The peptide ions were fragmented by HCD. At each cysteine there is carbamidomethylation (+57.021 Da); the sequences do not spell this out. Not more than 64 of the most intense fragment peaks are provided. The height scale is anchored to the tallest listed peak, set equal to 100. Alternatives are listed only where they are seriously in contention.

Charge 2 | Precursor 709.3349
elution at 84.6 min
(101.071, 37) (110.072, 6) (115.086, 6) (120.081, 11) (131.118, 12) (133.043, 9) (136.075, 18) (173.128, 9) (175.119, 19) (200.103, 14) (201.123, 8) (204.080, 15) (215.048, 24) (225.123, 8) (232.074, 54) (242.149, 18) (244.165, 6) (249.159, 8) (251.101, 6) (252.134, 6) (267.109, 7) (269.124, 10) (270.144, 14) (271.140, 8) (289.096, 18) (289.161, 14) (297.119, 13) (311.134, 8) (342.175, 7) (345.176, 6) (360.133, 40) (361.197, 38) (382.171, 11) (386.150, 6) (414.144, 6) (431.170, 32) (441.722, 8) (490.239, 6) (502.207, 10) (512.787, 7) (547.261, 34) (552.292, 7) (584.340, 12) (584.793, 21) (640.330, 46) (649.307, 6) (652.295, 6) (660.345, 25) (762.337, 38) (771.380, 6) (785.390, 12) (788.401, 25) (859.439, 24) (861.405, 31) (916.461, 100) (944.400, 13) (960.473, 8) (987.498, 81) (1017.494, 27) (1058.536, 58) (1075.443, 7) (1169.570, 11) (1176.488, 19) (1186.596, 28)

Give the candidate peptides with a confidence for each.
  ACQAAGAQLGEWR (99%)

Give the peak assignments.
y1 +R at 175.119 | y2 +W at 361.197 | y3 +E at 490.239 | y4 +G at 547.261 | y5 +L at 660.345 | y6 +Q at 788.401 | y7 +A at 859.439 | y8 +G at 916.461 | y9 +A at 987.498 | y10 +A at 1058.536 | y11 +Q at 1186.596 | b2 +AC at 232.074 | b3 +Q at 360.133 | b4 +A at 431.170 | b5 +A at 502.207 | y6-NH3 at 771.380 | y11-NH3 at 1169.570 | y11-H2O(2+) at 584.793 | b4-NH3 at 414.144 | a2 at 204.080 | int. QA at 200.103 | int. QL at 242.149 | int. QAA at 271.140 | int. CQ at 289.096 | Imm-Q at 101.071 | Imm-C(cam) at 133.043

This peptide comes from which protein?
IgGFc-binding protein (FCGBP, Q9Y6R7), residues 4718 to 4730.

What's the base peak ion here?
The identity of the m/z 916.461 peak is y8: the last 8 residues (GAQLGEWR), charge 1+.

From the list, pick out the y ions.
y1, y2, y3, y4, y5, y6, y7, y8, y9, y10 and y11.